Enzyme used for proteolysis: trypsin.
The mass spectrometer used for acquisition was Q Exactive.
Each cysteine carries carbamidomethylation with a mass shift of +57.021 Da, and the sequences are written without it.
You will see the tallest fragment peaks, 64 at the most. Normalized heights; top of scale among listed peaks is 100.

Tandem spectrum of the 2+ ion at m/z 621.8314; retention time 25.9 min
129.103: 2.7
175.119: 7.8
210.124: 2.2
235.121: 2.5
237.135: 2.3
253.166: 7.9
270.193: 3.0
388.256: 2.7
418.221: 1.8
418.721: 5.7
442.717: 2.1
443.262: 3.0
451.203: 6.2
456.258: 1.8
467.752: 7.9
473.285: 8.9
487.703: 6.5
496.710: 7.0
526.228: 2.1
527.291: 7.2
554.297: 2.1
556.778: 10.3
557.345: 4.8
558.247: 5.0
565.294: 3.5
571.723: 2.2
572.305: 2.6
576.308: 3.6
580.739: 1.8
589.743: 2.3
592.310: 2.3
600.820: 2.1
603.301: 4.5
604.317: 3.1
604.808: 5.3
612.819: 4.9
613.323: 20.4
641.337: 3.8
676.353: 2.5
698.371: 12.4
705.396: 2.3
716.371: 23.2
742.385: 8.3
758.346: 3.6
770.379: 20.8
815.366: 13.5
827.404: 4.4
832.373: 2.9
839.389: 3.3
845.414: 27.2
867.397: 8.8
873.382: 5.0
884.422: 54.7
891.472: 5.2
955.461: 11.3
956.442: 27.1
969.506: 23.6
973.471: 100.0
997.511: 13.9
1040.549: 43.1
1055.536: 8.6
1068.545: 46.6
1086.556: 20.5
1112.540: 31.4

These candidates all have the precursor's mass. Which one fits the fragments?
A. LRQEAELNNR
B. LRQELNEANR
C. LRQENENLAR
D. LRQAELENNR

C, peptide LRQENENLAR. b and y ions matched in the spectrum: 8 for A, 8 for B, 14 for C and 6 for D.

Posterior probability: 99%
Marked peaks: y8 (973.471), b7 (884.422), b9 (1068.545), a9 (1040.549), y9-17 (1112.540), y7 (845.414), y8-17 (956.442), y6 (716.371), b6 (770.379), p-17(2+) (613.323), b8 (997.511), y8-18 (955.461), y9-17(2+) (556.778), y4 (473.285), b7-17 (867.397), a6 (742.385), b2-17 (253.166), y1 (175.119), b4 (527.291), y7-18 (827.404), b5 (641.337), y9(2+) (565.294), b2 (270.193), b7(2+) (442.717), y4-17 (456.258)